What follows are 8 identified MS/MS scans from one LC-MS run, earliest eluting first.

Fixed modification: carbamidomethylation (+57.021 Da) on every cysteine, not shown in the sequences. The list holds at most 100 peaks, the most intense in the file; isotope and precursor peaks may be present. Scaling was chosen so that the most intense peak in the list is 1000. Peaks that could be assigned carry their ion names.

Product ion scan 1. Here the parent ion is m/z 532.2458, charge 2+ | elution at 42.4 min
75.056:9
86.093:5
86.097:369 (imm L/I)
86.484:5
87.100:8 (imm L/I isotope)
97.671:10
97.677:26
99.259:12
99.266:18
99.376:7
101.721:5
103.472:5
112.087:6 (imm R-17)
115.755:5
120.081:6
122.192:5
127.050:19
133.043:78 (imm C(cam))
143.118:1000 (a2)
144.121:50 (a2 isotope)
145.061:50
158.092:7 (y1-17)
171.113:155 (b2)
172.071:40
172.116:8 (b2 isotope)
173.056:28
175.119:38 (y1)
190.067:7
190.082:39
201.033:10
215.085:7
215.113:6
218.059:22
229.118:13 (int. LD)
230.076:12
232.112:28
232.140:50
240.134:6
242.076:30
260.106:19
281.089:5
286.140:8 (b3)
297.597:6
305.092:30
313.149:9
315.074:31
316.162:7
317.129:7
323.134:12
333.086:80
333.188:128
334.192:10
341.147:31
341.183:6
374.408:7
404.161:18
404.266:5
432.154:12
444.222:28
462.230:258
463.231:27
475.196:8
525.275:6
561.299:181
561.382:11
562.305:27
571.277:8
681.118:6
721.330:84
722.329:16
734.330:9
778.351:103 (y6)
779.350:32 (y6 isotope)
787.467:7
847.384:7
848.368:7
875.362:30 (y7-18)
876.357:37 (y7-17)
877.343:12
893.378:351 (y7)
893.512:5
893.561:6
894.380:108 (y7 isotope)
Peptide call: GLDLDCTNR
Certainty: 0.90
Modifications: only the fixed ones | Order not shown by the fragments: G1-L2, L4-N8

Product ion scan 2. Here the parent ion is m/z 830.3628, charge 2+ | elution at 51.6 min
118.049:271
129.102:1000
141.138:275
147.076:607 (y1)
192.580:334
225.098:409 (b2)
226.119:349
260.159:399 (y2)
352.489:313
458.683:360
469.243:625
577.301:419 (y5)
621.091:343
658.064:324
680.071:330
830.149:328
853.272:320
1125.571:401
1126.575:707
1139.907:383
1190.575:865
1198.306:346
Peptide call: HSDDGPRGNM[Oxidation]PYGLQ
Certainty: 0.90
Modifications: oxidation on M10 | Protein: Rhodanese domain-containing protein (LtaPh_3035700, A0A640KTV9) | Protein's organism: Leishmania tarentolae | Order not shown by the fragments: H1-S2, D3-M10, P11-G13

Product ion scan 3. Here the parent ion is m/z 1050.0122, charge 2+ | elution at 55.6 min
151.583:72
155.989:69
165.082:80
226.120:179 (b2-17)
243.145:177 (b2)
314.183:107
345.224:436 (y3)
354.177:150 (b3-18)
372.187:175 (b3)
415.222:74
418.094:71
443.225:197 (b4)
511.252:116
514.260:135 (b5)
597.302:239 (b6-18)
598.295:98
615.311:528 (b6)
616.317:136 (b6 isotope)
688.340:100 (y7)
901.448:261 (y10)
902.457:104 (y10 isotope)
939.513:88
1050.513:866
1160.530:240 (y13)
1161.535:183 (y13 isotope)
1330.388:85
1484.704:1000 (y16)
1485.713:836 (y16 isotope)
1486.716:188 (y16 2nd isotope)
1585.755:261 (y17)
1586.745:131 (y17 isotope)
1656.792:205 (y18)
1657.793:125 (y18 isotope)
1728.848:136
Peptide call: NKEAATPQVSGDAAAGGNDGLR
Certainty: 0.90
Modifications: none | Protein: tRNA/rRNA methyltransferase SpoU type domain-containing protein (LtaPh_2418100, A0A640KIY7) | Protein's organism: Leishmania tarentolae | Order not shown by the fragments: N1-K2, P7-V9, S10-D12, G16-D19, G20-R22

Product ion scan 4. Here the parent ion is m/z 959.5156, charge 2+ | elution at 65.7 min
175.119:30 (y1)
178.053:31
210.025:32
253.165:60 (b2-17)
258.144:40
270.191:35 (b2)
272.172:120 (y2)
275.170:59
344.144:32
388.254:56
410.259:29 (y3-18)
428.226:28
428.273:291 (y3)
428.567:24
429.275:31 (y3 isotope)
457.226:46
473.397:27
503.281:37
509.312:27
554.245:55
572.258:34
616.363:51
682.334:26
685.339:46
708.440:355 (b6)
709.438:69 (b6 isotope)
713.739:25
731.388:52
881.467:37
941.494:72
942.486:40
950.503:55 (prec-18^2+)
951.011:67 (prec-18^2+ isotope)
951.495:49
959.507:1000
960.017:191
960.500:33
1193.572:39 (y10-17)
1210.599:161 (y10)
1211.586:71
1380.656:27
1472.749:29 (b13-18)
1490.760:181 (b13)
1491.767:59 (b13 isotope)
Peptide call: LRIPLDTEQTAHDRPR
Certainty: 0.90
Modifications: none | Protein: Uncharacterized protein (LtaPh_3021500, A0A640KTF1) | Protein's organism: Leishmania tarentolae | Order not shown by the fragments: L1-R2, I3-D6, T7-D13

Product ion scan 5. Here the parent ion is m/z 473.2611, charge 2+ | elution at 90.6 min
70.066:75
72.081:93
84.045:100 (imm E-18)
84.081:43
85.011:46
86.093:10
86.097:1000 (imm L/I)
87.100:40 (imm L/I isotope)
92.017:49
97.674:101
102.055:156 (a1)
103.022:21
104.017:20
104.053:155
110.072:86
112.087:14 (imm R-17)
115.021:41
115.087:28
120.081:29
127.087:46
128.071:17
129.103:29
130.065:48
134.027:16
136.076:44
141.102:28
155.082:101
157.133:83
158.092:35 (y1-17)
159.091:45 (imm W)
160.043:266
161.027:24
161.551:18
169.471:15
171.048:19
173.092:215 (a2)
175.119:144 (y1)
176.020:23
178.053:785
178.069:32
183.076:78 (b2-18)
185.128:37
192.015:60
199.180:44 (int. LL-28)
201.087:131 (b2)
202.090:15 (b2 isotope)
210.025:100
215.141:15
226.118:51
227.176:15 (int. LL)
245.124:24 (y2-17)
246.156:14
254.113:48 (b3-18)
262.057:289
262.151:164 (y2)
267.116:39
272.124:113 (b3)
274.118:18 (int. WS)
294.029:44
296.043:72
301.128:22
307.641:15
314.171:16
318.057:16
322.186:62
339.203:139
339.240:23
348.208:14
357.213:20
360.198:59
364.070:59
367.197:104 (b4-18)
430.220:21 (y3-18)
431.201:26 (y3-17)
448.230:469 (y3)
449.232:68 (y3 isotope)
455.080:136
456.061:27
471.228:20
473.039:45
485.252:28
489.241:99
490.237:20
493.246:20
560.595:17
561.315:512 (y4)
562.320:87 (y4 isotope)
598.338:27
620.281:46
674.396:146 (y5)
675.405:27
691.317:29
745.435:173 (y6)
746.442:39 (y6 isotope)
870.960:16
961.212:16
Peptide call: EAALLWSR
Certainty: 0.99
Modifications: none | Protein: SET domain-containing protein (LtaPh_0914400, A0A640K9U0) | Protein's organism: Leishmania tarentolae | Order not shown by the fragments: E1-A2
Apparently also in the isolation window: ALHYLEAMENAR (3+), giving b2 185.13, y2 246.16, b3 322.19, y3 360.20, b4 485.25, y4 489.24, b5 598.34, y5 620.28, y6 691.32

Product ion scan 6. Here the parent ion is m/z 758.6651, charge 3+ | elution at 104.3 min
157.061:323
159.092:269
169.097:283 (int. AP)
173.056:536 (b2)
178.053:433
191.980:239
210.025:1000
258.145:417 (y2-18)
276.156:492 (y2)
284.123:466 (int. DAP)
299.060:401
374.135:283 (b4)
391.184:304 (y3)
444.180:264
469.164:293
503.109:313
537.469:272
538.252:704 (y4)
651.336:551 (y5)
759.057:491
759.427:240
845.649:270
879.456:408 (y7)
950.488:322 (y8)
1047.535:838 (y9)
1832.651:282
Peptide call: GDNSQDASHEDAPADLLFDEK
Certainty: 0.90
Modifications: none | Protein: Uncharacterized protein (LtaPh_3510000, A0A640KYG1) | Protein's organism: Leishmania tarentolae | Order not shown by the fragments: G1-D2, N3-S4, Q5-A12, D15-L16, E20-K21

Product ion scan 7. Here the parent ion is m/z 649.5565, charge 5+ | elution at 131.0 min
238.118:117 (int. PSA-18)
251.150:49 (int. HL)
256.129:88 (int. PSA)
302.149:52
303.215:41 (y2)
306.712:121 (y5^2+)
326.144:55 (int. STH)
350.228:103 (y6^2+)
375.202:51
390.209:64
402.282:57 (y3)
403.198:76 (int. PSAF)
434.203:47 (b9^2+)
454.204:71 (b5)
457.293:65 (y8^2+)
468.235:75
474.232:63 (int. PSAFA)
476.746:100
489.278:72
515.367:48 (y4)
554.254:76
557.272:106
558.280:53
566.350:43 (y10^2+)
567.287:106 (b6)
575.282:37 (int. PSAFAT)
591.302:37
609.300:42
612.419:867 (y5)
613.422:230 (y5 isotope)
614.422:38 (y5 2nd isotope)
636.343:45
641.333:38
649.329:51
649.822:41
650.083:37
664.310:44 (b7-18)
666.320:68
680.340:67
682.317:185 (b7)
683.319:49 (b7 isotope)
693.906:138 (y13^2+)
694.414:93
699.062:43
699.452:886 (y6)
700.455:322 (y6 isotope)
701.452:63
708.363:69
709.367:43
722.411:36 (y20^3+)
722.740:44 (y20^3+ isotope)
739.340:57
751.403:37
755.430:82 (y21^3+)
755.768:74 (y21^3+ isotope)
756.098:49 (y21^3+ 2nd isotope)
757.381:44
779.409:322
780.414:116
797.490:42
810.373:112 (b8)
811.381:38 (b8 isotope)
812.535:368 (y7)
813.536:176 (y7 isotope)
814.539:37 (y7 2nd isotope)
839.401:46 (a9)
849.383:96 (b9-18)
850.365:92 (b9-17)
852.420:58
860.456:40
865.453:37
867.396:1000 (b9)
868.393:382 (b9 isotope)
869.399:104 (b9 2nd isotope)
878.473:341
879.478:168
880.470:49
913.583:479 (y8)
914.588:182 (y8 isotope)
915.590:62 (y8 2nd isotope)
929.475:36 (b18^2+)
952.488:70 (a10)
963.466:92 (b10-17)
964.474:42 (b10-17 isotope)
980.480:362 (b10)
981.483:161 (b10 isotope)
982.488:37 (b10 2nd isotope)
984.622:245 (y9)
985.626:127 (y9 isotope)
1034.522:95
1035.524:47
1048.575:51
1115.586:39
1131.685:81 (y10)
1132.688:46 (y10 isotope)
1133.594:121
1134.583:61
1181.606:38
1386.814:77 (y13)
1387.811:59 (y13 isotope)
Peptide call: GASTHLDQGIVATEQHLVPSAFATLSPIVKR
Certainty: 0.99
Modifications: none | Protein: Uncharacterized protein (LtaPh_2706400, A0A640KK59) | Protein's organism: Leishmania tarentolae | Order not shown by the fragments: G1-H5, A12-V18, P19-A21, K30-R31

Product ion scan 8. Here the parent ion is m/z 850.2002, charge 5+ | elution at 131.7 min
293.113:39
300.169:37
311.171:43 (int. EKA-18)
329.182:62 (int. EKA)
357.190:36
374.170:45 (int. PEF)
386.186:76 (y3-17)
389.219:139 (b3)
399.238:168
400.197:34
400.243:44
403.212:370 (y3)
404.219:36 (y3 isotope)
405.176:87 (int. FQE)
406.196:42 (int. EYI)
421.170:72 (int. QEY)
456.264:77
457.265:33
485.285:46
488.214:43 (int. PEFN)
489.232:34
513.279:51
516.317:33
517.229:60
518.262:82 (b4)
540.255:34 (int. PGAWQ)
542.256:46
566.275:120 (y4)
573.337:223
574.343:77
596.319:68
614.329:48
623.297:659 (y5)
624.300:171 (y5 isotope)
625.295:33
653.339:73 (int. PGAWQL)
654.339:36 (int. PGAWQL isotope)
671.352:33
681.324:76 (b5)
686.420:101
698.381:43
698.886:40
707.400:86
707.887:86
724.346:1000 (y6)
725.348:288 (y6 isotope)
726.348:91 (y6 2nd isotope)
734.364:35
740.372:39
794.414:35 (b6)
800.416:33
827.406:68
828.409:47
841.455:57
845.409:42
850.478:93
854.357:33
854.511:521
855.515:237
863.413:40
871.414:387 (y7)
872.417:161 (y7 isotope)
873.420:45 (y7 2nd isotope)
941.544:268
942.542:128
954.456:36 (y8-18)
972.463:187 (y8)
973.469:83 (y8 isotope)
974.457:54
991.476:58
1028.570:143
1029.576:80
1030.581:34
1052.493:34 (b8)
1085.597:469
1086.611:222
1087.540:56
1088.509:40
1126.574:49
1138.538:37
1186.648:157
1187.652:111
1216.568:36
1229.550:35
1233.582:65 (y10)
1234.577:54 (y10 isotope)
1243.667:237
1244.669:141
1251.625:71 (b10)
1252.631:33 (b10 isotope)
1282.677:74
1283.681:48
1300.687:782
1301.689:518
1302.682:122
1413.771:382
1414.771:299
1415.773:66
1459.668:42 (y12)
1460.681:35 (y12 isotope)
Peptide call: IFQEYIEEKAPGAWQLEDERHMSPEFNTFTGYPMR
Certainty: 0.90
Modifications: none | Protein: Uncharacterized protein (LtaPh_2701800, A0A640KK98) | Protein's organism: Leishmania tarentolae | Order not shown by the fragments: I1-Q3, K9-A10, P11-S23, P24-E25, F26-N27, P33-R35

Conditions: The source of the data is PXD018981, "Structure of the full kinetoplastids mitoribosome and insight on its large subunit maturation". Species listed for the study: Leishmania tarentolae and Trypanosoma cruzi cruzi. Proteins were subjected to digestion with trypsin. Instrument: Q Exactive, HCD.